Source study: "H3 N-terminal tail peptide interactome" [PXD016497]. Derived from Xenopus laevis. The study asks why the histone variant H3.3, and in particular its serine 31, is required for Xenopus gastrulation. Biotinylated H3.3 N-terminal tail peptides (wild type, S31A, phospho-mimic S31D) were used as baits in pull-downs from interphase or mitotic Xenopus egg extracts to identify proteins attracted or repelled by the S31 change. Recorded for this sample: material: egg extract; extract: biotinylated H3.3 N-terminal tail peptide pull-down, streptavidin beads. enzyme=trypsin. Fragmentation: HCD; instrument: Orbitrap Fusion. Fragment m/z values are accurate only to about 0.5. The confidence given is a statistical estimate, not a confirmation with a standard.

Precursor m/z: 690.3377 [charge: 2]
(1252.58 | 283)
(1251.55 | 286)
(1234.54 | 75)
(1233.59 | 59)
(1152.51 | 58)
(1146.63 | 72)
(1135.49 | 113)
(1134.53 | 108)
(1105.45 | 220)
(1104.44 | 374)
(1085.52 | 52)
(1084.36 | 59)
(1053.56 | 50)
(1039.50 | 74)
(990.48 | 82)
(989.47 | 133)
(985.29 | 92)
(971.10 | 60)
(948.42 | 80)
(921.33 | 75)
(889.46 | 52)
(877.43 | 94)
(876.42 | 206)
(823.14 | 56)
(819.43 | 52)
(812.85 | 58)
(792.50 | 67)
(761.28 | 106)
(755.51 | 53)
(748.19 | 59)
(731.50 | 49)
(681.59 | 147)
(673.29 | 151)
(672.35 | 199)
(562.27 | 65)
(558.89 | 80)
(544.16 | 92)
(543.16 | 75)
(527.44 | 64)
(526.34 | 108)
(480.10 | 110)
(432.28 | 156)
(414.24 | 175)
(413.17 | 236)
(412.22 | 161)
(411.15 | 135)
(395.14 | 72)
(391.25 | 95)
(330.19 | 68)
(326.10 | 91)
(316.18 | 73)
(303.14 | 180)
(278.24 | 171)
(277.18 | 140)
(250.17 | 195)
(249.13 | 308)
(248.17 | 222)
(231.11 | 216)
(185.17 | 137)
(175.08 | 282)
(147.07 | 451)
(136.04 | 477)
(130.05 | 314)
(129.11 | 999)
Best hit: KFDLDEAEEGVK
Probability correct: 99%
Also possible: none
PTMs: none | Formula: C60H94N14O23 | Share of listed intensity explained: 46% | Bond coverage: 11 of 11
Peaks accounted for:
y1: 147.07
y3: 303.14
y4: 432.28
y7: 761.28
y8: 876.42
y9: 989.47
y10: 1104.44
y11: 1251.55
b3: 391.25
b6: 748.19
b7: 819.43
b8: 948.42
b10: 1134.53
y1-H2O: 129.11
y5-H2O: 543.16
y11-NH3: 1234.54
a2: 248.17
prec-H2O(2+): 681.59
y8 M+1: 877.43
y9 M+1: 990.48
y10 M+1: 1105.45
y11 M+1: 1252.58